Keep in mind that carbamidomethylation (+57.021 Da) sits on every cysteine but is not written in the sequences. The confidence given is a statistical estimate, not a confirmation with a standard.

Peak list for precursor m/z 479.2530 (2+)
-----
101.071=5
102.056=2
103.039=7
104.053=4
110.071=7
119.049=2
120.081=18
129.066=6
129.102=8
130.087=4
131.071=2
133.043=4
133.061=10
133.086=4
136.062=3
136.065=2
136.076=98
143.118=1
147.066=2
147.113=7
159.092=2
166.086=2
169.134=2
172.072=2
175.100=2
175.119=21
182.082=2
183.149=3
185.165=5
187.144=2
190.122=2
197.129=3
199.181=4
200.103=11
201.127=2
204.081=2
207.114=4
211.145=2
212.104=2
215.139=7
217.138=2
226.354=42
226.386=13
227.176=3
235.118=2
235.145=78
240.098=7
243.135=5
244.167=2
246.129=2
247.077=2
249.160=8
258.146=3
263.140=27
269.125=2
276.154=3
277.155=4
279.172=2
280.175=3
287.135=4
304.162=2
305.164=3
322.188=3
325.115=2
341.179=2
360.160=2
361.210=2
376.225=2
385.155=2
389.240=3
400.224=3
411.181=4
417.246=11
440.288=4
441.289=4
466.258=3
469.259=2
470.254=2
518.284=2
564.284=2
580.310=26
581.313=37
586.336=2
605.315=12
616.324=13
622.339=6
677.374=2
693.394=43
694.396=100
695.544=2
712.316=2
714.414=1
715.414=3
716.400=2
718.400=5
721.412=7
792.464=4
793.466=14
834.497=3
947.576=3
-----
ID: (pyro)-QQISELEK
Assignment confidence: fairly high, 90%
Other possibilities: nothing close
Error: +10.4 ppm
Intensity explained: 7%
Cleavages seen: 6 of 7
Protein: Unconventional myosin-Vc (MYO5C, Q9NQX4)
Position in protein: 1216-1223
Organism: Homo sapiens
Measured neutral mass: 956.491 Da
Stretches of unproven order: Q1-Q2
Peak labels: 101.071 (Q immonium) | 102.056 (E immonium) | 129.102 (y1-H2O+) | 130.087 (y1-NH3+) | 147.113 (y1+) | 212.104 (a2+) | 240.098 (b2+) | 258.146 (y2-H2O+) | 276.154 (y2+) | 389.240 (y3+) | 518.284 (y4+) | 605.315 (y5+) | 718.400 (y6+)

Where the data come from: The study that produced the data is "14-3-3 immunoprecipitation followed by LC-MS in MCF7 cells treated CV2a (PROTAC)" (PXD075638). Species: Homo sapiens. Recorded for this sample: strain: MCF7; material: cells; extract: pan-14-3-3 immunoprecipitation. The peptides result from digestion with trypsin. Precursors were fragmented using HCD; instrument: Orbitrap Exploris 480.